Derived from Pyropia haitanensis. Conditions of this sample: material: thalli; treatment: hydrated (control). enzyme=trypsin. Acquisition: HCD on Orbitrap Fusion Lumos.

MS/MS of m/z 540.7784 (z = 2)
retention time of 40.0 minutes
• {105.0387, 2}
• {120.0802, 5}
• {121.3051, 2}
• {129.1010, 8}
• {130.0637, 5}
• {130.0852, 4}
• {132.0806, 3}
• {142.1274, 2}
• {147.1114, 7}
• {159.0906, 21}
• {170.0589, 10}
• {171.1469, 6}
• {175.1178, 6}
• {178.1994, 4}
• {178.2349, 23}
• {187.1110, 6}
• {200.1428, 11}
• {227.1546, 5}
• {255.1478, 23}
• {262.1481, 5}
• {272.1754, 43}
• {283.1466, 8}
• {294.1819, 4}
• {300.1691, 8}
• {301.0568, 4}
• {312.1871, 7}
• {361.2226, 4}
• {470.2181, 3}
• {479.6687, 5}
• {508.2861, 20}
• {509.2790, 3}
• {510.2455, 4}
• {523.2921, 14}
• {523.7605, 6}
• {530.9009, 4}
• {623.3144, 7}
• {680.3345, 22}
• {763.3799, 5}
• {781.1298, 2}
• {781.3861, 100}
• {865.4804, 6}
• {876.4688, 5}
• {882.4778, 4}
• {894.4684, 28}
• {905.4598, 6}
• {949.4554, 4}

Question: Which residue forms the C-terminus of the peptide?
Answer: Arginine, R.

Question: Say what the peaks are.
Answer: y1 175.1178 | y2 262.1481 | y3 361.2226 | y4 508.2861 | y5 623.3144 | y6 680.3345 | y7 781.3861 | y8 894.4684 | b2 300.1691 | y7-H2O 763.3799 | y8-H2O 876.4688 | a2 272.1754 | immonium F 120.0802 | immonium W 159.0906

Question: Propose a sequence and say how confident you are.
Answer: WLTGDFVSR (99%)

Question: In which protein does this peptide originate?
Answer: Uncharacterized protein (I4F81_005580, A0ACC3BZ38, Pyropia yezoensis), residues 213 to 221.

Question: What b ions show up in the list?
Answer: b2.